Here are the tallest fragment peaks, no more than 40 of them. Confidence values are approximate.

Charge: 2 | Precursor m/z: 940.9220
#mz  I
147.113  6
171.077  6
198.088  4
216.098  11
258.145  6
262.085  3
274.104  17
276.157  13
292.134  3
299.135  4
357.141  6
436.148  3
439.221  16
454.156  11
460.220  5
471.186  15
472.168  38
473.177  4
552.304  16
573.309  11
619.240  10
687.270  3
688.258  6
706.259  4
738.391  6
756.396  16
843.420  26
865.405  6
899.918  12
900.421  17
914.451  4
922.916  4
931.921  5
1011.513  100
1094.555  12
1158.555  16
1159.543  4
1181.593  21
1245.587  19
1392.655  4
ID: QSTGDFSM[+15.9949]PASGFLYEK
Posterior probability: 0.99
Mods: oxidation on M8; Elemental formula: C83H121N19O29S; Error: -0.2 ppm; Intensity explained: 83%; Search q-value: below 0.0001; Protein's organism: Bdellovibrio bacteriovorus
Annotation:
m/z 147.113: y1
m/z 198.088: b2-H2O
m/z 216.098: b2
m/z 258.145: y2-H2O
m/z 274.104: internal-TGD
m/z 276.157: y2
m/z 299.135: b3-H2O
m/z 357.141: b4-NH3
m/z 439.221: y3
m/z 460.220: internal-PASGF
m/z 471.186: b5-H2O
m/z 472.168: b5-NH3
m/z 552.304: y4
m/z 573.309: internal-PASGFL
m/z 619.240: b6-NH3
m/z 706.259: b7-NH3
m/z 738.391: y6-H2O
m/z 756.396: y6
m/z 843.420: y7
m/z 914.451: y8
m/z 931.921: precursor-H2O++
m/z 1011.513: y9
m/z 1094.555: y10-CH4SO
m/z 1158.555: y10
m/z 1181.593: y11-CH4SO
m/z 1245.587: y11
m/z 1392.655: y12

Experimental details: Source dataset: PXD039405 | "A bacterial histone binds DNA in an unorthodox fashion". Recorded for this sample: organism: Bdellovibrio bacteriovorus; material: cells; extract: whole cell extract; method: Q Exactive, HCD, 120 min gradient. The enzyme used for digestion was trypsin. Spectra were acquired by HCD fragmentation.